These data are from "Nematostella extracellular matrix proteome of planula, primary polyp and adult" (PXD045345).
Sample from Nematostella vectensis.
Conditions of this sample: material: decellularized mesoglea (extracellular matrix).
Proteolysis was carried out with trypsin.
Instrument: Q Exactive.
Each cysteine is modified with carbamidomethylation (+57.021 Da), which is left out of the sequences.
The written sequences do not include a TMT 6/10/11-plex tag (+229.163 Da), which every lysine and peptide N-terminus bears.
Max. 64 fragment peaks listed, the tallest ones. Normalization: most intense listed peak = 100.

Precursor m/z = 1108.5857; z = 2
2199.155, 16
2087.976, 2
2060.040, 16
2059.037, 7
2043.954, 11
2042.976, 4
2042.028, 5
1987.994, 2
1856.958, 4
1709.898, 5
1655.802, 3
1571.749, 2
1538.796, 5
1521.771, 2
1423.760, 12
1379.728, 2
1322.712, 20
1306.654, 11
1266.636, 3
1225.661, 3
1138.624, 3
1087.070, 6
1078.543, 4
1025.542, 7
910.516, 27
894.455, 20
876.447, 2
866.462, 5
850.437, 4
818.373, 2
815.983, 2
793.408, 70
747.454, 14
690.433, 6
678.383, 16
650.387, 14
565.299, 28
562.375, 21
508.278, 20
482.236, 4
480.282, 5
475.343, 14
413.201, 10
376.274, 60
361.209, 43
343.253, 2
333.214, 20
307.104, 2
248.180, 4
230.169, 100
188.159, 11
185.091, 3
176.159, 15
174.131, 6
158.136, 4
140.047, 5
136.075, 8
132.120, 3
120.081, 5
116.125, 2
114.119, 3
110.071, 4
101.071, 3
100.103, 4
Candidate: MFGIDTPSLDYGQSVK - firm
Mods: only the fixed ones
Source protein: Kynurenine formamidase (NEMVEDRAFT_v1g239087, A7RLA4)
Location: 186-201
Species: Nematostella vectensis
Order not fixed by the main ion series: none
Assigned peaks: 101.071 is imm. Q; 120.081 is imm. F; 136.075 is imm. Y; 185.091 is int PS; 230.169 is whole tag; 333.214 is a1; 361.209 is b1; 376.274 is y1; 413.201 is int PSLD; 475.343 is y2; 480.282 is a2; 508.278 is b2; 562.375 is y3; 565.299 is b3; 650.387 is a4; 678.383 is b4; 690.433 is y4; 747.454 is y5; 793.408 is b5; 866.462 is a6; 876.447 is b6-H2O; 894.455 is b6; 910.516 is y6; 1025.542 is y7; 1078.543 is b8; 1138.624 is y8; 1225.661 is y9; 1306.654 is b10; 1322.712 is y10; 1423.760 is y11; 1521.771 is y12-NH3; 1538.796 is y12